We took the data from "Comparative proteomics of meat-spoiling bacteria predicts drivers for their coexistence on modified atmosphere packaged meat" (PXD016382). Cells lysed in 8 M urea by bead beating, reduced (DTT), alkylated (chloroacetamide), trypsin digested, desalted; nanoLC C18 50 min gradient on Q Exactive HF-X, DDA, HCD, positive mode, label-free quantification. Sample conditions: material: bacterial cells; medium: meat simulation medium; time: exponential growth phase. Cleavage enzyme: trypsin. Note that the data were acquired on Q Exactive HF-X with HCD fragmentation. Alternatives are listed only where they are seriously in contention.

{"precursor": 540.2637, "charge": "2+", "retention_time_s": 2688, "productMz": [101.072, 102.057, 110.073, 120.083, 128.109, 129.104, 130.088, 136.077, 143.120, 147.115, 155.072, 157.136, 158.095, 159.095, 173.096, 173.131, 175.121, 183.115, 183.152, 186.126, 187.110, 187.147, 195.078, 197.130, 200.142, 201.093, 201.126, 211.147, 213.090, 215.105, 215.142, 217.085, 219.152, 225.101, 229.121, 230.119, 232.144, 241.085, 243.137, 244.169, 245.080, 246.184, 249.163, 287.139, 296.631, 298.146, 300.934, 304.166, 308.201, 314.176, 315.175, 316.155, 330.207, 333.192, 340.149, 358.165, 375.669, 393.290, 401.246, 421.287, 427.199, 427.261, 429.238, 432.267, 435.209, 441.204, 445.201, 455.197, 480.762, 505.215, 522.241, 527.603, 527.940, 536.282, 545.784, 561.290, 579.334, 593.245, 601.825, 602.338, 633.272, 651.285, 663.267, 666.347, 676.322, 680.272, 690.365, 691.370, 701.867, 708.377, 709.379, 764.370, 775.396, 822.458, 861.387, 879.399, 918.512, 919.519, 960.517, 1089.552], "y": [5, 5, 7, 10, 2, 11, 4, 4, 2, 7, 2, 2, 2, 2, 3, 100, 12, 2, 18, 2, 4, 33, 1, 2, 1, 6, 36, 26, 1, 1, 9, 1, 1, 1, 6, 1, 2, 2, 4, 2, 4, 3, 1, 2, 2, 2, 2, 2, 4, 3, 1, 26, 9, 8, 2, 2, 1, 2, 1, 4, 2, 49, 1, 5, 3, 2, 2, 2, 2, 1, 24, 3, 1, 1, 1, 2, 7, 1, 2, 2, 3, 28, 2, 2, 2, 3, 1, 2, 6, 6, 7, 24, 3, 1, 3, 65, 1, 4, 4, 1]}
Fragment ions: 102.057 (E immonium), 158.095 (y1-NH3), 173.131 (a2), 175.121 (y1), 183.115 (b2-H2O), 201.126 (b2), 215.142 (int LE-CO), 217.085 (int ES), 229.121 (int LD), 243.137 (int LE), 287.139 (y2-NH3), 298.146 (b3-H2O), 304.166 (y2), 316.155 (b3), 358.165 (int DLE), 401.246 (a4), 429.238 (b4), 435.209 (y3), 445.201 (int DLES), 505.215 (y4-NH3), 522.241 (y4), 633.272 (y5-H2O), 651.285 (y5), 764.370 (y6), 861.387 (y7-H2O), 879.399 (y7)
Possible identities:
  SLDLESMER | 99%
Mods: none
Calculated monoisotopic mass: 1078.4965 Da
Precursor error: +15.2 ppm
Matched intensity: 52%
Bond coverage: 7 of 8
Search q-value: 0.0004
From protein: Peptide chain release factor 2 (prfB, A0AAW9K2R8)
Residues: 23-31
Protein's organism: Carnobacterium maltaromaticum
Residues whose order the peaks leave open: S1-L2
Likely interfering peptide: QESQHSPIEFVTGR (3+, m/z 538.94): 232.144 (y2), 333.192 (y3), 579.334 (y5), 708.377 (y6), 918.512 (y8)